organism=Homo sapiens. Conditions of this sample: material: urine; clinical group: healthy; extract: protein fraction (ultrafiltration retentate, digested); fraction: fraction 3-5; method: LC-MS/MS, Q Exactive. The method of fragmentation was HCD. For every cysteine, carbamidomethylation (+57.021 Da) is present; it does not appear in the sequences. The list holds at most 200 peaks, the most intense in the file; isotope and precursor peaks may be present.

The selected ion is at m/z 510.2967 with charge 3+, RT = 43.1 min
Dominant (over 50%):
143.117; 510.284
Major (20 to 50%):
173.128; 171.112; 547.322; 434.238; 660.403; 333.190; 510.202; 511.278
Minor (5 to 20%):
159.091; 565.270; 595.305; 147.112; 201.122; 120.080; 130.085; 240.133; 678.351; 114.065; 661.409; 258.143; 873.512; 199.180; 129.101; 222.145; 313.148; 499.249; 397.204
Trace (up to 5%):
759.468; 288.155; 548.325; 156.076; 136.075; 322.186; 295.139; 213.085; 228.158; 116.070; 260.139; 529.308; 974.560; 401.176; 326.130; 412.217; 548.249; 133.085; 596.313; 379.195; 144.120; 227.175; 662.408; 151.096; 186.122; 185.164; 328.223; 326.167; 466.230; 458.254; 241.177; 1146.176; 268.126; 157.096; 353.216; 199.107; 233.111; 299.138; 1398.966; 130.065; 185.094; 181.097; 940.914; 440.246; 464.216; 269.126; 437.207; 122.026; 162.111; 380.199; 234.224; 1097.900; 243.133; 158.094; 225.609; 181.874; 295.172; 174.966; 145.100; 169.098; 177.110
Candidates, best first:
* AVSISPTNVILTWK (prob. 0.99)
PTMs: none; Explained intensity: 60%; Bonds covered: 11 of 13; Protein match: Receptor-type tyrosine-protein phosphatase eta (PTPRJ, Q12913); Protein positions: 127-140; Protein's organism: Homo sapiens; Measured neutral mass: 1527.868 Da
Interpreted peaks:
a2+: 143.117
SI-CO internal: 173.128
b2+: 171.112
y4+: 547.322
y3+: 434.238
y5+: 660.403
y2+: 333.190
immonium W: 159.091
y1+: 147.112
SI internal: 201.122
y1-NH3+: 130.085
b3-H2O+: 240.133
y5+ 13C: 661.409
b3+: 258.143
y7+: 873.512
IL-CO internal: 199.180
y1-H2O+: 129.101
PTN internal: 313.148
y6+: 759.468
SIS internal: 288.155
y4+ 13C: 548.325
PTN-H2O internal: 295.139
y4-H2O+: 529.308
y8+: 974.560
PTNV internal: 412.217
a2+ 13C: 144.120
IL internal: 227.175
y5+ 13C2: 662.408
ILT internal: 328.223
b5+: 458.254
b4-H2O+: 353.216
PT internal: 199.107
PT-H2O internal: 181.097
b5-H2O+: 440.246